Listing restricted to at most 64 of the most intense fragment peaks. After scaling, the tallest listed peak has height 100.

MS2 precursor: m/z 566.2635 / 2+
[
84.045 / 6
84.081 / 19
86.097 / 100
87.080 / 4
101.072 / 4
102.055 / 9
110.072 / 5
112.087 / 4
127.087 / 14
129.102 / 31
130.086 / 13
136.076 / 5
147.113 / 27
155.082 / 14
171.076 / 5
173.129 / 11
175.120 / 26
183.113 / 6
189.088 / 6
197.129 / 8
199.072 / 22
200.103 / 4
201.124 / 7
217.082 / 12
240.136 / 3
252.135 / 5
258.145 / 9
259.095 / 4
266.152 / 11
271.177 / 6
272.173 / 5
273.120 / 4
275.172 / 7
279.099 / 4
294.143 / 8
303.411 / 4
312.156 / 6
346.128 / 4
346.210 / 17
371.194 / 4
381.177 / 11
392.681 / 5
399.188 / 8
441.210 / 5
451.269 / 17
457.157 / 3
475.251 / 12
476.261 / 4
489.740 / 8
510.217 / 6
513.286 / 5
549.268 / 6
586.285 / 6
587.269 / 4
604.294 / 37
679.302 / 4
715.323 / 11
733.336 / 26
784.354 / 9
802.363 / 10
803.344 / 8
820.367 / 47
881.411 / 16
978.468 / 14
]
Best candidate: (-18.01)-ESLSEEEAQK
Reliability: moderate
Peak assignments: 84.045 [a_1]; 84.081 [imm K-NH3]; 86.097 [imm L/I]; 101.072 [imm Q]; 102.055 [imm E]; 129.102 [y_1-H2O]; 130.086 [y_1-NH3]; 147.113 [y_1]; 171.076 [a_2]; 173.129 [internal-SL-CO]; 183.113 [internal-SL-H2O]; 189.088 [internal-SE-CO]; 199.072 [b_2]; 200.103 [internal-AQ]; 201.124 [internal-SL]; 217.082 [internal-SE]; 258.145 [y_2-NH3]; 259.095 [internal-EE]; 275.172 [y_2]; 294.143 [b_3-H2O]; 312.156 [b_3]; 346.128 [internal-SEE]; 346.210 [y_3]; 371.194 [a_4]; 381.177 [b_4-H2O]; 399.188 [b_4]; 475.251 [y_4]; 510.217 [b_5-H2O]; 586.285 [y_5-H2O]; 587.269 [y_5-NH3]; 604.294 [y_5]; 715.323 [y_6-H2O]; 733.336 [y_6]; 802.363 [y_7-H2O]; 803.344 [y_7-NH3]; 820.367 [y_7]

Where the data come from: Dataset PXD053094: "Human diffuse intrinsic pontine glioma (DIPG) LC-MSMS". This one is from Homo sapiens. Whole-cell lysates of DIPG cells immunoprecipitated with anti-Flag affinity gel, eluates run on SDS-PAGE, Coomassie-stained bands excised, in-gel digested and analysed by LC-MS/MS on a Q Exactive HF; database search against human UniProt at 1% FDR. The sample: material: anti-Flag immunoprecipitate from whole-cell lysate; extract: Flag affinity pull-down, SDS-PAGE gel bands. Proteins were cut into peptides with trypsin. Instrument and fragmentation method: Q Exactive HF, HCD.